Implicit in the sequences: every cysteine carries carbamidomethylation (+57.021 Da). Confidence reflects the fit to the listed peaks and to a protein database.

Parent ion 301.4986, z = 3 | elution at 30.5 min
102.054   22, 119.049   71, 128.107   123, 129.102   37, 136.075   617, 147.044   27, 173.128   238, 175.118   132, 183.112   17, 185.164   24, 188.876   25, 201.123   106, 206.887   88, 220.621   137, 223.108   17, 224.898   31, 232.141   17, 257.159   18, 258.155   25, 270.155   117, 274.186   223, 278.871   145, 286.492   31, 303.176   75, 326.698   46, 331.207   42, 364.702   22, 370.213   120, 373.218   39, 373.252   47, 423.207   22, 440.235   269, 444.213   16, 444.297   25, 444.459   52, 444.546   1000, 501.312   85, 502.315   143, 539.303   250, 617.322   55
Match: YSLVHQR
P(correct): 99%
PTMs: none
Formula: C40H63N13O11
Backbone bonds with an ion: 6 of 6
Protein: FYVE and coiled-coil domain-containing protein 1 (FYCO1, Q9BQS8)
Species: Homo sapiens
Order taken from the database: none
Marked peaks:
Y immonium 136.075
y1 175.118
y3++ 220.621
a2 223.108
y4++ 270.155
y2 303.176
y5++ 326.698
y6++ 370.213
y3-NH3 423.207
y3 440.235
y4 539.303

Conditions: Organism of origin: Homo sapiens. The protease used was trypsin. Fragmentation = HCD.